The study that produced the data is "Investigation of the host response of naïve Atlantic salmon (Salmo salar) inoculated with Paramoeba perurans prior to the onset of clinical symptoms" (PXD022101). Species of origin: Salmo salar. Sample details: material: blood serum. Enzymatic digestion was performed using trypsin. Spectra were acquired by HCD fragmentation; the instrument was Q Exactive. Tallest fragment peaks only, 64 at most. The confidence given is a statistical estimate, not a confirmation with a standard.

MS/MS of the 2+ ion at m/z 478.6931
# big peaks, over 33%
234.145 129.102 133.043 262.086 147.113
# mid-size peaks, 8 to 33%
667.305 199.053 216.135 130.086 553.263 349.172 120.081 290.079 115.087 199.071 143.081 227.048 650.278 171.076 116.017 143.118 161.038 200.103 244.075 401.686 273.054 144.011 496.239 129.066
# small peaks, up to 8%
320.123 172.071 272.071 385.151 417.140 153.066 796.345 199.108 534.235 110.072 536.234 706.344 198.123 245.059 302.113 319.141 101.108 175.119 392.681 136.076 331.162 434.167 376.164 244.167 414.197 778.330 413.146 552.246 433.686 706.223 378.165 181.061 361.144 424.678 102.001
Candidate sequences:
* C(cam)ENGFDSK (prob. 99%)
Calculated mass: 955.3705 Da
Fragment assignments:
* 101.108 = Imm-K
* 120.081 = Imm-F
* 129.102 = y1-H2O
* 130.086 = y1-NH3
* 133.043 = a1
* 147.113 = y1
* 172.071 = int. NG
* 216.135 = y2-H2O
* 234.145 = y2
* 262.086 = a2
* 272.071 = b2-H2O
* 290.079 = b2
* 319.141 = int. NGF
* 320.123 = int. GFD
* 331.162 = y3-H2O
* 349.172 = y3
* 434.167 = int. NGFD
* 496.239 = y4
* 536.234 = y5-NH3
* 553.263 = y5
* 650.278 = y6-NH3
* 667.305 = y6
* 778.330 = y7-H2O
* 796.345 = y7